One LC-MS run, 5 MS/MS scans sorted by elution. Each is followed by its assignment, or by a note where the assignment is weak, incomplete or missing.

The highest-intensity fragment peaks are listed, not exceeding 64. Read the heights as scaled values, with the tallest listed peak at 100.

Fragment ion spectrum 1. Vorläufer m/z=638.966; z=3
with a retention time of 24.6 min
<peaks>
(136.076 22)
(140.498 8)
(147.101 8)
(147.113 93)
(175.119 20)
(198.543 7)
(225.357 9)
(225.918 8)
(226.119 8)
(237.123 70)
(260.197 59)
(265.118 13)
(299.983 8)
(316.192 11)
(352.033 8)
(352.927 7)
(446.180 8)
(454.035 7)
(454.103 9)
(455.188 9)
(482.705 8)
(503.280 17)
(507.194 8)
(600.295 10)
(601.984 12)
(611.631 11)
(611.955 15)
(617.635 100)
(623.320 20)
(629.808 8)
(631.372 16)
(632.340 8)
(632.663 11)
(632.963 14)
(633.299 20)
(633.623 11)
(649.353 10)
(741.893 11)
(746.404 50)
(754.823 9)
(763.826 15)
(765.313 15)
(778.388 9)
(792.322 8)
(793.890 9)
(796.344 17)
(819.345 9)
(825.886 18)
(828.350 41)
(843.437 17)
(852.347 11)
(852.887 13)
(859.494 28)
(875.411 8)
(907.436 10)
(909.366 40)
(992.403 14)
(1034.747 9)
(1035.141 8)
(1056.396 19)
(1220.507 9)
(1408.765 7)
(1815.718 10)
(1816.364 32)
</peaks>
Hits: {"TYDRDNSGM[+15.9949]IDKNELK": 0.99}
What each peak is: precursor-CH4SO+++ at 617.635, y1 at 147.113, a2 at 237.123, y2 at 260.197, y6 at 746.404, b14++ at 828.350, b8 at 909.366, y7 at 859.494, immonium Y at 136.076, precursor-NH3+++ at 633.299, b9 at 1056.396, y14++ at 825.886, y4 at 503.280, y5 at 631.372, b6 at 765.313, b13++ at 763.826, precursor-H2O+++ at 632.963, b9-CH4SO at 992.403, b2 at 265.118, y5++ at 316.192, b7 at 852.347, b13-H2O++ at 754.823, y14-CH4SO++ at 793.890, b8++ at 455.188, b14-H2O++ at 819.345, b8-H2O++ at 446.180

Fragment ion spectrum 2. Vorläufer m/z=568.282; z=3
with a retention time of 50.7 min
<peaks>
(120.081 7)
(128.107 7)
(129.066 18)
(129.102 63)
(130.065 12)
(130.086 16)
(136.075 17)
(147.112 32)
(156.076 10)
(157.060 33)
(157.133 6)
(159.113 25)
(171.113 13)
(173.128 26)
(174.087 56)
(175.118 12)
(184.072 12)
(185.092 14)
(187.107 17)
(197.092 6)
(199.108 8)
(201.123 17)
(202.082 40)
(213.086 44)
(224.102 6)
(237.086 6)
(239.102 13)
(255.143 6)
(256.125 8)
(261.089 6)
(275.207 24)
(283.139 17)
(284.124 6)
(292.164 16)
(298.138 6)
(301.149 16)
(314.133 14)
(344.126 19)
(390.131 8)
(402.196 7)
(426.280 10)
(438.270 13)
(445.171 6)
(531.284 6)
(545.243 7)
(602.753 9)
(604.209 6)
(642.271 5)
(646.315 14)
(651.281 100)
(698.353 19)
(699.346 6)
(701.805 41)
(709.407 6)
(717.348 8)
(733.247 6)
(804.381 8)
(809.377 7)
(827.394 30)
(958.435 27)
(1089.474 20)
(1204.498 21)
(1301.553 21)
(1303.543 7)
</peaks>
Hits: {"VRGLPWSCSADEVQR": 0.90}
What each peak is: y5 at 646.315, y1 at 175.118, b4 at 426.280, y7 at 804.381, y6 at 717.348, b2-NH3++ at 120.081, y4 at 531.284, b6 at 709.407, y6-H2O at 699.346
Probably mixed in: NSVTPDMMEEMYKK/3 at m/z 568.25, with y1 at 147.112, b2 at 202.082, y2 at 275.207, b3 at 301.149, b4 at 402.196, y3 at 438.270, y5 at 698.353, y6 at 827.394, y7 at 958.435, y8 at 1089.474, y9 at 1204.498, y10 at 1301.553

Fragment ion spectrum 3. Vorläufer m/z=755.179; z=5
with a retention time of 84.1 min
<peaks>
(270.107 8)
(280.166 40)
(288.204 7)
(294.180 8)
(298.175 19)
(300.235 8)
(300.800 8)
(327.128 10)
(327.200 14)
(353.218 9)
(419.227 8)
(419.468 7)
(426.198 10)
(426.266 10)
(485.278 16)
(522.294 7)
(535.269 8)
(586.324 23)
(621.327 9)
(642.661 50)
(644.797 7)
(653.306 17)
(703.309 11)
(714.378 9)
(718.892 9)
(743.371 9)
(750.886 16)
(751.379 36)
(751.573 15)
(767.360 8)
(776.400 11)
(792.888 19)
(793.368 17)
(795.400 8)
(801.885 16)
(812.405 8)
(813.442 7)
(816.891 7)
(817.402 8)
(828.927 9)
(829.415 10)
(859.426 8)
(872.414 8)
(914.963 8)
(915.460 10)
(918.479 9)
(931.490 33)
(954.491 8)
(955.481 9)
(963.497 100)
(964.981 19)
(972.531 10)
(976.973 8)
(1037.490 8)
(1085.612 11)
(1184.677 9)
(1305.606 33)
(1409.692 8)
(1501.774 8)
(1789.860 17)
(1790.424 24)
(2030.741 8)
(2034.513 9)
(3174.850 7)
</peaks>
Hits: {"SQAEDVRVEGSFPVTMLPGDGVGPELM[+15.9949]HAVKEVFK": 0.90}
What each peak is: y18++ at 963.497, y18+++ at 642.661, internal PVT-H2O at 280.166, b14++ at 751.379, b12 at 1305.606, y18-CH4SO++ at 931.490, b15-H2O++ at 792.888, internal PVT at 298.175, b15-NH3++ at 793.368, b12++ at 653.306, y13++ at 750.886, b15++ at 801.885, precursor-H2O^5 at 751.573, y17++ M+1 at 915.460, internal PGDGV at 426.198, internal PGDG at 327.128, y15++ at 828.927, y13-CH4SO++ at 718.892, b3-NH3 at 270.107, y18-H2O++ at 954.491, y2 at 294.180, y17++ at 914.963, y4 at 522.294, b12-NH3++ at 644.797

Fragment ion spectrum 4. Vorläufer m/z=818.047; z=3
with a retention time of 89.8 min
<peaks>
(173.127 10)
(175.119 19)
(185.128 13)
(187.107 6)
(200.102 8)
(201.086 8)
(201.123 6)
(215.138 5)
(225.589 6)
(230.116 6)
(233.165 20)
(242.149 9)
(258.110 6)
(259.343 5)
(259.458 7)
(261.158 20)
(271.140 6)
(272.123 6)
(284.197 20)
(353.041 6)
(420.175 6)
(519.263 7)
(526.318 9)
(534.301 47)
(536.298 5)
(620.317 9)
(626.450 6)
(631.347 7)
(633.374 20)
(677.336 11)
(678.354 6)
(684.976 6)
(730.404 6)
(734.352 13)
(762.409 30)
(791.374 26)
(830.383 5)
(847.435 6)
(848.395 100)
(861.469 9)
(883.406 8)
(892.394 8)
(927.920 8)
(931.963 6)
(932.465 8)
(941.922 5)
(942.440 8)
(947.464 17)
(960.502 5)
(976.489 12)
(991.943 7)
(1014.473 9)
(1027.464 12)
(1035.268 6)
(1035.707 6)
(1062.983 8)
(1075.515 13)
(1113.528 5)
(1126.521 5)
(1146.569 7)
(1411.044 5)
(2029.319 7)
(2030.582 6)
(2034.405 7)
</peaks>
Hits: {"ALVLELCCNDESGEDVEVPYVR": 0.90}
What each peak is: y4 at 534.301, y6 at 762.409, b3 at 284.197, y5 at 633.374, y1 at 175.119, b2 at 185.128, y7 at 861.469, b5 at 526.318, b9-NH3 at 942.440

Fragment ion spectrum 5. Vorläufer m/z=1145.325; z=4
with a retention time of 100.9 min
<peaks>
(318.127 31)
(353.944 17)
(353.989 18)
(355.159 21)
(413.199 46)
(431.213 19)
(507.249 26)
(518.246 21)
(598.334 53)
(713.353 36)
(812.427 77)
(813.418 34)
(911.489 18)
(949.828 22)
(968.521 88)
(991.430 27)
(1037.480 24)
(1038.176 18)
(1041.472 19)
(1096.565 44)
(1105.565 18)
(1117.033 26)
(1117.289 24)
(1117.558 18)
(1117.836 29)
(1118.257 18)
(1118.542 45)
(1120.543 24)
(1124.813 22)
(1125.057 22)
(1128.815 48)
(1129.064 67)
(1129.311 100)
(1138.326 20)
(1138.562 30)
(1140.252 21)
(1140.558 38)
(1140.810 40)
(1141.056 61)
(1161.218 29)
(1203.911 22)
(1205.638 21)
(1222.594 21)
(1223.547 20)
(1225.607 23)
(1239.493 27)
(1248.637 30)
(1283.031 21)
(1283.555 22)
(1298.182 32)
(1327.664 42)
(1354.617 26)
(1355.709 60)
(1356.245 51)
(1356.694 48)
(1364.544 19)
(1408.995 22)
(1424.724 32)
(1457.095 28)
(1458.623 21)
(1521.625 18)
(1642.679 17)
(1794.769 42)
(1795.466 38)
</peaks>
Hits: {"ISM[+15.9949]FCHVEPEQVICVHDVSSIYRVPLLLEEQGVVDYFLR": 0.60}
What each peak is: precursor-CH4SO++++ at 1129.311, y6 at 812.427, precursor-NH3++++ at 1141.056, y23++ at 1355.709, b29+++ at 1118.542, y9 at 1096.565, precursor-H2O++++ at 1140.810, y5 at 713.353, y10 at 1225.607, y24+++ at 949.828, internal PEQ at 355.159, y7 at 911.489

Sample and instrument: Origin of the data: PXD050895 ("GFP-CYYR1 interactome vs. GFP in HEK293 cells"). The sample is from Homo sapiens. Experimental condition: strain: HEK293; material: cell lysate; extract: GFP-Trap affinity pull-down. Enzyme: trypsin. Measured on Q Exactive HF-X (HCD).